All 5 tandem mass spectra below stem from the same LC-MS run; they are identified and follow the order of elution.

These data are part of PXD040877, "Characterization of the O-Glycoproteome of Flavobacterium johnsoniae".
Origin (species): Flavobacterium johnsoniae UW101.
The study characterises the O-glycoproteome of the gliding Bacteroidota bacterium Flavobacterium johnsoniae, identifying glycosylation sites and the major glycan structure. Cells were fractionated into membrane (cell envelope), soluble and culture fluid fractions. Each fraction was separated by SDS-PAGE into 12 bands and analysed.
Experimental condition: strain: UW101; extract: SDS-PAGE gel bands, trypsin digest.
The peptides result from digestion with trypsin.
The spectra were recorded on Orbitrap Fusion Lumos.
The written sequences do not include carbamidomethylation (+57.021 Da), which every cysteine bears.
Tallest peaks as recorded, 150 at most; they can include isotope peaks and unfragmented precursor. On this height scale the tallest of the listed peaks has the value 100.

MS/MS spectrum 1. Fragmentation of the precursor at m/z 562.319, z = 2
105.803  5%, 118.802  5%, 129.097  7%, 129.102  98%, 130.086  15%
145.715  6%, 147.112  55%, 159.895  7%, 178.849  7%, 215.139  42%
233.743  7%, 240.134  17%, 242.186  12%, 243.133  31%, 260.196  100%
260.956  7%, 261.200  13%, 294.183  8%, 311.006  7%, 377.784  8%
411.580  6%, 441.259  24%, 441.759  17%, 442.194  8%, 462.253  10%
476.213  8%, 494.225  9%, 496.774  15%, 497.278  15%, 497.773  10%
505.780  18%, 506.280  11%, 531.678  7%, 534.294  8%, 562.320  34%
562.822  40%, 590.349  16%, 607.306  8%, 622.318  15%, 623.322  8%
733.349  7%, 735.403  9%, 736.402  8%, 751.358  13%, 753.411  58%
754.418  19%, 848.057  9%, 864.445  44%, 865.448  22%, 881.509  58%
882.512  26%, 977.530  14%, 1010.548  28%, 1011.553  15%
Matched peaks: 129.10 y1-18; 130.09 y1-17; 147.11 y1; 215.14 a2; 242.19 y2-18; 243.13 b2; 260.20 y2; 261.20 y2 isotope; 441.26 y7^2+; 441.76 y7^2+ isotope; 462.25 y4; 494.23 int(YKSD); 496.77 y8-18^2+; 497.28 y8-18^2+ isotope; 505.78 y8^2+; 506.28 y8^2+ isotope; 534.29 b4; 562.32 precursor^2+; 562.82 precursor^2+ isotope; 590.35 y5; 735.40 y6-18; 753.41 y6; 754.42 y6 isotope; 864.45 b7; 865.45 b7 isotope; 881.51 y7; 882.51 y7 isotope; 977.53 b8; 1010.55 y8; 1011.55 y8 isotope
Putative peptide: IEKYKSDIK (99%)
Cleavages seen: 7 of 8; From protein: GldM (gldM, A5FIT0); Observed mass: 1122.623 Da; Order not fixed by the main ion series: S6-D7

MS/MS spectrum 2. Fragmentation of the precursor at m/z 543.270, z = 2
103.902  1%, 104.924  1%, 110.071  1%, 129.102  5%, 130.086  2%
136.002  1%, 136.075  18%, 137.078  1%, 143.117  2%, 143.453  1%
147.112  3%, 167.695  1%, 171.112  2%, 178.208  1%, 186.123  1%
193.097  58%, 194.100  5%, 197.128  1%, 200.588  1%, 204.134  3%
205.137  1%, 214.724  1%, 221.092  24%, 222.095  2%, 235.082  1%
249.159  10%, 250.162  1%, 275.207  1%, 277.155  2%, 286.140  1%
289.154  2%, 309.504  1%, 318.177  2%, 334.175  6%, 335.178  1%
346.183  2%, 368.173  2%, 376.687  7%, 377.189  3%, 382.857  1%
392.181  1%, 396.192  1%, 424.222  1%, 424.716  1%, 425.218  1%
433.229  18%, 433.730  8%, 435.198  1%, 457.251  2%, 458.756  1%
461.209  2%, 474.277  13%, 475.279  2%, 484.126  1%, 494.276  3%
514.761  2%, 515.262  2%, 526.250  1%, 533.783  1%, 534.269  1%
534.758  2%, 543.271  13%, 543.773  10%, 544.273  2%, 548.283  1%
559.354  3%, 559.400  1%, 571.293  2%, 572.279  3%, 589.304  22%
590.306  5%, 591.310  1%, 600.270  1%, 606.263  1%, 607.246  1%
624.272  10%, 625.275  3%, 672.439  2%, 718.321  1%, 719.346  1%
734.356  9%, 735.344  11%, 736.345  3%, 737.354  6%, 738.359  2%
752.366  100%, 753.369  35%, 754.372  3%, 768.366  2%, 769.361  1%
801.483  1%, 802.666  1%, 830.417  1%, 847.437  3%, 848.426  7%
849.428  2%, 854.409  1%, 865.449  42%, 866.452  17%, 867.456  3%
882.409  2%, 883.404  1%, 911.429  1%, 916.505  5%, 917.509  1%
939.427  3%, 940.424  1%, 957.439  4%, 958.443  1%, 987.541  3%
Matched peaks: 129.10 y1-18; 130.09 y1-17; 136.08 Y immonium; 137.08 Y immonium isotope; 147.11 y1; 186.12 y2-18; 193.10 a2; 194.10 a2 isotope; 204.13 y2; 205.14 y2 isotope; 221.09 b2; 222.10 b2 isotope; 249.16 int(YI-28); 250.16 int(YI-28) isotope; 277.16 int(YI); 318.18 y3; 334.18 b3; 335.18 b3 isotope; 368.17 y6-17^2+; 376.69 y6^2+; 377.19 y6^2+ isotope; 392.18 int(IYD); 424.22 y7-18^2+; 424.72 y7-17^2+; 433.23 y7^2+; 433.73 y7^2+ isotope; 435.20 int(YDR); 457.25 y4-17; 461.21 b8-18^2+; 474.28 y4; 475.28 y4 isotope; 514.76 y8^2+; 515.26 y8^2+ isotope; 534.27 precursor-18^2+; 534.76 precursor-17^2+; 543.27 precursor^2+; 543.77 precursor^2+ isotope; 544.27 precursor^2+ 2nd isotope; 548.28 int(IYDR); 571.29 y5-18; 572.28 y5-17; 589.30 y5; 590.31 y5 isotope; 591.31 y5 2nd isotope; 734.36 y6-18; 735.34 y6-17; 736.35 y6-17 isotope; 752.37 y6; 753.37 y6 isotope; 754.37 y6 2nd isotope; 768.37 b6; 847.44 y7-18; 848.43 y7-17; 849.43 y7-17 isotope; 854.41 a7; 865.45 y7; 866.45 y7 isotope; 867.46 y7 2nd isotope; 882.41 b7; 883.40 b7 isotope; 911.43 a8; 939.43 b8; 940.42 b8 isotope
Putative peptide: GYIYDRNGK (99%)
Cleavages seen: 8 of 8; From protein: Peptidoglycan glycosyltransferase (Fjoh_1455, A5FJX5); Observed mass: 1084.525 Da; Order not fixed by the main ion series: none
Probably co-isolated: VADEIGQVKK, 2+, precursor 543.81. Ions: 171.11 b2; 275.21 y2; 286.14 b3; 559.35 y5; 672.44 y6; 801.48 y7; 916.51 y8; 987.54 y9

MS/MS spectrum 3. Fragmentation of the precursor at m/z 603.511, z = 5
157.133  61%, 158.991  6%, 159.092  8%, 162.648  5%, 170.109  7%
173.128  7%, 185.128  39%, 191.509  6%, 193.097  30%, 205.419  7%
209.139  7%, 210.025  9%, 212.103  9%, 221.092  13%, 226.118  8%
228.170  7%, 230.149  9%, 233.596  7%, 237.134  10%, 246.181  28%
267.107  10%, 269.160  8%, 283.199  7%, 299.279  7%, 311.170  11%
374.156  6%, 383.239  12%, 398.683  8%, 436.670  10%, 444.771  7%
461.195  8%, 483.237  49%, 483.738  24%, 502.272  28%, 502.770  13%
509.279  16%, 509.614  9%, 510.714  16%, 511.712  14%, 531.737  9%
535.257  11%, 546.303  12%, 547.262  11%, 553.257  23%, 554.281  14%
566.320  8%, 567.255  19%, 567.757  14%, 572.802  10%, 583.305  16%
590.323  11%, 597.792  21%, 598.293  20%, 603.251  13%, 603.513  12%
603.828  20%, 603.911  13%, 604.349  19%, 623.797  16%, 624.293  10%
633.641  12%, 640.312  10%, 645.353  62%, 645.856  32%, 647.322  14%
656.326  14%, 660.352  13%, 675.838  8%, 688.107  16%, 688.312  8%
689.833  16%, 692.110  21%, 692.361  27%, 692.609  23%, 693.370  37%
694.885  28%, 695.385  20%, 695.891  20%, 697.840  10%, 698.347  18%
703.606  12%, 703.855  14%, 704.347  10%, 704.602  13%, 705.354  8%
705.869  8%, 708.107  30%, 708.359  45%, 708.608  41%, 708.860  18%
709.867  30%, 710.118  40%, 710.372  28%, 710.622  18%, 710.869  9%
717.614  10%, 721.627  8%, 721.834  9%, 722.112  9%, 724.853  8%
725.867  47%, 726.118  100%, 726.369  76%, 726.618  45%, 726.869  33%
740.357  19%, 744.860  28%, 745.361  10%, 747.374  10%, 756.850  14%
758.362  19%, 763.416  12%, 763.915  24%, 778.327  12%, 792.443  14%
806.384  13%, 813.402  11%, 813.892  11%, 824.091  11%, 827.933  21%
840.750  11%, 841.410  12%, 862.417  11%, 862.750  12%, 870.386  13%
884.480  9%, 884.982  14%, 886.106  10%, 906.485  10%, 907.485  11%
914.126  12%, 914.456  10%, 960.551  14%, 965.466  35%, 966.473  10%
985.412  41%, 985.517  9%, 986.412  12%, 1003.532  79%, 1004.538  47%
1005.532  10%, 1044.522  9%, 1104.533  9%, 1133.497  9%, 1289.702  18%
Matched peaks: 157.13 a2; 185.13 b2; 228.17 y2-18; 246.18 y2; 311.17 int(PNV); 383.24 y3; 502.27 y8^2+; 502.77 y8^2+ isotope; 509.28 y13^3+; 509.61 y13^3+ isotope; 546.30 y4; 547.26 int(VFYH); 566.32 y9^2+; 567.26 b9^2+; 567.76 b9^2+ isotope; 603.51 precursor^5+; 623.80 b10^2+; 624.29 b10^2+ isotope; 645.35 y11^2+; 645.86 y11^2+ isotope; 693.37 y5; 694.89 y12^2+; 695.39 y12^2+ isotope; 695.89 y12^2+ 2nd isotope; 744.86 b12^2+; 745.36 b12^2+ isotope; 758.36 int(PNVFYH); 763.42 y13^2+; 792.44 y6; 827.93 y14^2+; 884.48 y15^2+; 884.98 y15^2+ isotope; 906.49 y7; 907.49 y7 isotope; 1003.53 y8; 1004.54 y8 isotope; 1133.50 b9; 1289.70 y11
Putative peptide: LAESERM[+15.9949]YHLLEHVGTKPNVFYHVK (99%)
Cleavages seen: 15 of 24; From protein: 4Fe-4S ferredoxin, iron-sulfur binding domain protein (Fjoh_1635, A5FJF2); Observed mass: 3012.519 Da; Order not fixed by the main ion series: L1-A2, E3-H9, G15-T16, V24-K25

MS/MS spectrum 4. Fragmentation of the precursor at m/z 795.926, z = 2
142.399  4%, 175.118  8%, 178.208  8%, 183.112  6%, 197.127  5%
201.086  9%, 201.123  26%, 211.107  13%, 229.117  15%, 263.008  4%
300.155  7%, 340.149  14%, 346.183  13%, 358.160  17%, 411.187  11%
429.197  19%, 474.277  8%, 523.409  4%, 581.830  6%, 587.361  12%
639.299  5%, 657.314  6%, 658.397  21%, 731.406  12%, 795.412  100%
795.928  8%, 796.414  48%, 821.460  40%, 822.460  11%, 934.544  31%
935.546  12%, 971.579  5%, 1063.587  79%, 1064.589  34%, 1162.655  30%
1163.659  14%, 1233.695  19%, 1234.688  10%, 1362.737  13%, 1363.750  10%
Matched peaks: 175.12 y1; 201.09 int(EA); 201.12 a2; 211.11 b2-18; 229.12 b2; 300.16 int(VEA); 340.15 b3-18; 346.18 y3; 358.16 b3; 411.19 b4-18; 429.20 b4; 474.28 y4; 581.83 y10^2+; 587.36 y5; 639.30 b6-18; 657.31 b6; 658.40 y6; 731.41 y13^2+; 795.93 precursor^2+; 821.46 y7; 822.46 y7 isotope; 934.54 y8; 935.55 y8 isotope; 1063.59 y9; 1064.59 y9 isotope; 1162.66 y10; 1163.66 y10 isotope; 1233.70 y11; 1234.69 y11 isotope; 1362.74 y12; 1363.75 y12 isotope
Putative peptide: EVEAVELYALKGNR (99%)
Cleavages seen: 12 of 13; From protein: Multifunctional fusion protein (secDF, A5FHP4); Observed mass: 1589.837 Da; Order not fixed by the main ion series: G12-N13

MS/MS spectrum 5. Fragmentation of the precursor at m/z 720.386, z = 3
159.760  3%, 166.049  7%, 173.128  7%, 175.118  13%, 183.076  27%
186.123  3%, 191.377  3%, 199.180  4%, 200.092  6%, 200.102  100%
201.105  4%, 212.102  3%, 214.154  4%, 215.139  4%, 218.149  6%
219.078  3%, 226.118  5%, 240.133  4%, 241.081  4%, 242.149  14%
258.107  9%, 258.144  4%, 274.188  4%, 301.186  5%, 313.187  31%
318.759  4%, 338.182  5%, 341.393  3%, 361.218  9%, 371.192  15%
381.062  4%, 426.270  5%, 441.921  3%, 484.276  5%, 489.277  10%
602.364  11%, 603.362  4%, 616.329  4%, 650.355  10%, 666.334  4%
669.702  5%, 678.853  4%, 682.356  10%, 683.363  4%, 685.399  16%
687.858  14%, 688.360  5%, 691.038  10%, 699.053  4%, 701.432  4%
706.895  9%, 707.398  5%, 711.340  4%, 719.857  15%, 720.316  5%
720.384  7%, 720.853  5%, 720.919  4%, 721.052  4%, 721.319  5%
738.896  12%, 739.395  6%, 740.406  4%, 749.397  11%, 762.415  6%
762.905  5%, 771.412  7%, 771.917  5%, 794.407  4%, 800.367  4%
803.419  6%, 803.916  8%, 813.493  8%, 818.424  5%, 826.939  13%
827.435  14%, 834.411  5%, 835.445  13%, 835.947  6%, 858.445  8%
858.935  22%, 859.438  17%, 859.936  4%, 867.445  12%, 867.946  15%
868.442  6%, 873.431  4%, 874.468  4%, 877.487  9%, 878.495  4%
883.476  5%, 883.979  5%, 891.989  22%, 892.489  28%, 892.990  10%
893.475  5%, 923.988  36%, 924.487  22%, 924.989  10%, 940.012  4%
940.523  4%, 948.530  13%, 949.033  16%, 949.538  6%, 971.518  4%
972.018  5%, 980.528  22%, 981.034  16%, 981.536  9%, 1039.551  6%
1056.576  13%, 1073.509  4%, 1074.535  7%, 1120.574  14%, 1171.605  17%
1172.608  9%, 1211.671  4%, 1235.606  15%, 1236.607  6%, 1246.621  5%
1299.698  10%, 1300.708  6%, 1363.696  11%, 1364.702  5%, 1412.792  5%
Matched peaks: 175.12 y1; 183.08 b2-17; 200.10 b2; 201.11 b2 isotope; 214.15 int(QI-28); 240.13 int(EK-18); 242.15 int(QI); 258.11 int(QE); 258.14 int(EK); 274.19 y2; 313.19 b3; 361.22 y3; 371.19 int(LQE); 426.27 b4; 484.28 int(ILQE); 489.28 y4; 602.36 y5; 603.36 y5 isotope; 616.33 y15^3+; 650.36 y11-64^2+; 682.36 y11^2+; 685.40 y6-64; 699.05 precursor-64^3+; 706.90 y12-64^2+; 707.40 y12-64^2+ isotope; 720.38 precursor^3+; 738.90 y12^2+; 739.40 y12^2+ isotope; 749.40 y6; 771.41 y13-64^2+; 771.92 y13-64^2+ isotope; 794.41 y13-18^2+; 803.42 y13^2+; 803.92 y13^2+ isotope; 813.49 y7-64; 826.94 b14-18^2+; 827.44 b14-18^2+ isotope; 835.45 y14-64^2+; 835.95 y14-64^2+ isotope; 858.45 y14-18^2+; 858.94 y14-17^2+; 859.44 y14-17^2+ isotope; 859.94 y14-17^2+ 2nd isotope; 867.45 y14^2+; 867.95 y14^2+ isotope; 868.44 y14^2+ 2nd isotope; 877.49 y7; 878.50 y7 isotope; 891.99 y15-64^2+; 892.49 y15-64^2+ isotope; 892.99 y15-64^2+ 2nd isotope; 923.99 y15^2+; 924.49 y15^2+ isotope; 924.99 y15^2+ 2nd isotope; 948.53 y16-64^2+; 949.03 y16-64^2+ isotope; 949.54 y16-64^2+ 2nd isotope; 971.52 y16-18^2+; 972.02 y16-18^2+ isotope; 980.53 y16^2+; 981.03 y16^2+ isotope; 981.54 y16^2+ 2nd isotope; 1056.58 y9-64; 1120.57 y9; 1171.61 y10-64; 1172.61 y10-64 isotope; 1235.61 y10; 1236.61 y10 isotope; 1299.70 y11-64; 1300.71 y11-64 isotope; 1363.70 y11; 1364.70 y11 isotope; 1412.79 y12-64
Putative peptide: AQILQEIKDNEKM[+15.9949]LQSVR (99%)
Cleavages seen: 15 of 17; From protein: Peptidase subfamily M23B-like protein (Fjoh_1067, A5FL26); Observed mass: 2158.136 Da; Order not fixed by the main ion series: A1-Q2, N10-E11